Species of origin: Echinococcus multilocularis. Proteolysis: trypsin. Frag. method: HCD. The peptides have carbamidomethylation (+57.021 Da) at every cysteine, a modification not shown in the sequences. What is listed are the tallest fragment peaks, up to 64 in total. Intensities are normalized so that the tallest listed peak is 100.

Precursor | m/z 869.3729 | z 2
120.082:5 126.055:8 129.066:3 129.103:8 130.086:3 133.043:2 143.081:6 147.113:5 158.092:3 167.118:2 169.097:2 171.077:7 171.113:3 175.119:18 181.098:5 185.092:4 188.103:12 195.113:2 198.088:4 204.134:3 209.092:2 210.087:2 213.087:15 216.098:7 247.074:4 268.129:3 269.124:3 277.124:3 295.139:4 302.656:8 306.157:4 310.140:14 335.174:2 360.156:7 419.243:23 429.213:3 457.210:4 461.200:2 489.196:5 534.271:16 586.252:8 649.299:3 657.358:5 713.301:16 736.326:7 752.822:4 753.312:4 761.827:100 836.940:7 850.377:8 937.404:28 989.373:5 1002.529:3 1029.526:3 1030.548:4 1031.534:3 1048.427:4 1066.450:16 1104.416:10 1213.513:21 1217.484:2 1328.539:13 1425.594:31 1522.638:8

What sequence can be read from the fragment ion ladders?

The precursor has m/z 869.3729 and charge 2+, which gives a neutral mass of 1736.731 Da.

y ions: C-terminus first, starting mass water plus a proton (19.018):
y1 175.119: +156.101 = R
y2 306.157: +131.038 = M
y3 419.243: +113.086 = L/I
y4 534.271: +115.028 = D
y5 649.299: +115.028 = D
y6 736.326: +87.027 = S
y7 850.377: +114.051 = N
y8 937.404: +87.027 = S
y9 1066.450: +129.046 = E
y10 1213.513: +147.063 = F
y11 1328.539: +115.026 = D
y12 1425.594: +97.055 = P
y13 1522.638: +97.044 = P
From the final y ion to the whole peptide (MH+): 215.10 = a mass that would fit N + T, or Q + S

From these steps alone: [215.10]PPDFESNSDDLMR. I and L are not distinguished.

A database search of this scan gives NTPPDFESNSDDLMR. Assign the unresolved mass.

The gap of 215.10 is NT, calculated 215.091.
The peptide's calculated mass is 1736.731 Da.

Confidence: very strong
Peak labels: immonium F = 120.08, y1-NH3 = 158.09, PP-CO internal = 167.12, y1 = 175.12, PD-CO internal = 185.09, a2 = 188.10, PP internal = 195.11, b2-H2O = 198.09, PD internal = 213.09, b2 = 216.10, b3-H2O = 295.14, y2 = 306.16, PPD internal = 310.14, PDF internal = 360.16, y3 = 419.24, PPDF internal = 457.21, PDFE internal = 489.20, y4 = 534.27, PPDFE internal = 586.25, y5 = 649.30, y12 2+ = 713.30, y6 = 736.33, y13-H2O 2+ = 752.82, y13-NH3 2+ = 753.31, y13 2+ = 761.83, y7 = 850.38, y8 = 937.40, y9-H2O = 1048.43, y9 = 1066.45, y10 = 1213.51, y11 = 1328.54, y12 = 1425.59, y13 = 1522.64